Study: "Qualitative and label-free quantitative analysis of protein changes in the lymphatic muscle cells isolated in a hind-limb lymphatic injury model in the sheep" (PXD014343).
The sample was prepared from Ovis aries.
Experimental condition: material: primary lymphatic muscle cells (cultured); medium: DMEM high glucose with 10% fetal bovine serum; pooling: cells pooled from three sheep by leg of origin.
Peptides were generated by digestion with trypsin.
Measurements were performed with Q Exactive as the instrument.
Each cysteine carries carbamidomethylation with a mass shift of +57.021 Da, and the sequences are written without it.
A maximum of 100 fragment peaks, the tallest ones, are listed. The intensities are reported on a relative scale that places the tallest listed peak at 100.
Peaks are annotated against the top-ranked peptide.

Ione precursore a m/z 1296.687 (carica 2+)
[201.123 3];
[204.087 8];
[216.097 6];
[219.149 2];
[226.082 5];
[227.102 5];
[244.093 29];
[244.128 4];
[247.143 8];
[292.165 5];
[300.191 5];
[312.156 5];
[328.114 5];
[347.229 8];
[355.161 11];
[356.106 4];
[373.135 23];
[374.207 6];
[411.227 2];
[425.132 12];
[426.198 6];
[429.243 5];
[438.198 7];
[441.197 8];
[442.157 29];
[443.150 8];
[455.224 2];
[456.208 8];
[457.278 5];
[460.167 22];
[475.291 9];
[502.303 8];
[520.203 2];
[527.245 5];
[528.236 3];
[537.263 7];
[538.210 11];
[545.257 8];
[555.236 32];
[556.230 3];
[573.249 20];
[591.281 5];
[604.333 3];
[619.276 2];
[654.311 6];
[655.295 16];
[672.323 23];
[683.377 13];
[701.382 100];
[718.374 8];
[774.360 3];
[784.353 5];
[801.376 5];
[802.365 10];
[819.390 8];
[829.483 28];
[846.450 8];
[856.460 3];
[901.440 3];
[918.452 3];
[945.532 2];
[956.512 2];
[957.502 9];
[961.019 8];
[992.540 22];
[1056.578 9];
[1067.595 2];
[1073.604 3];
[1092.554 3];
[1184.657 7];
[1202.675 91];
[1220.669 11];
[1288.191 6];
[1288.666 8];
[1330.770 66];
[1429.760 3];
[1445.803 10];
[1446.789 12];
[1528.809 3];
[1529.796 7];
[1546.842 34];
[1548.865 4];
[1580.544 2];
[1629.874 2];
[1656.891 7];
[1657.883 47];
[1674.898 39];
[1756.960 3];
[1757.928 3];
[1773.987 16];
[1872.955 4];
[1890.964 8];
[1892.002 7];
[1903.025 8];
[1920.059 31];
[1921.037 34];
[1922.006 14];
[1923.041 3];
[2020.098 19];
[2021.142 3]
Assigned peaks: y3 +TVK at 347.229, y4 +Q at 475.291, y5 +E at 604.333, y6 +P at 701.382, y7 +K at 829.483, y8 +Y at 992.540, y10 +PI at 1202.675, y11 +K at 1330.770, y12 +D at 1445.803, y13 +T at 1546.842, y14 +Q at 1674.898, y15 +V at 1773.987, y16 +F at 1921.037, y16^2+ at 961.019, y17 +V at 2020.098, b2 +NE at 244.093, b3 +E at 373.135, b4 +S at 460.167, b5 +L at 573.249, b6 +V at 672.323, b7 +F at 819.390, b8 +V at 918.452, b16 at 1892.002, y4-H2O at 457.278, y6-H2O at 683.377, y10-H2O at 1184.657, y13-H2O at 1528.809, y13-NH3 at 1529.796, y14-H2O at 1656.891, y14-NH3 at 1657.883, y15-NH3 at 1756.960, y16-H2O at 1903.025, b2-H2O at 226.082, b3-NH3 at 356.106, b4-H2O at 442.157, b5-H2O at 555.236, b5-NH3 at 556.230, b6-H2O at 654.311, b6-NH3 at 655.295, b7-H2O at 801.376, b7-NH3 at 802.365, b8-NH3 at 901.440, a2 at 216.097, a5 at 545.257, prec-NH3^2+ at 1288.191, int(SL) at 201.123, int(VF-CO) at 219.149, int(PE) at 227.102, int(DK) at 244.128, int(VF) at 247.143, int(YK) at 292.165, int(SLV) at 300.191, int(PEQ) at 355.161, int(PIY) at 374.207, int(PEQT) at 456.208, int(KPIY) at 502.303
Top hit: NEESLVFVQTDKPIYKPEQTVK - firm
Modifications: none | Formula: C117H186N28O38 | Theoretical neutral mass: 2591.3483 Da | Intensity explained: 77% | Bond coverage: 17 of 21 | Neutral mass: 2591.359 Da | Residues the ladder does not order: N1-E2, P13-I14, T20-K22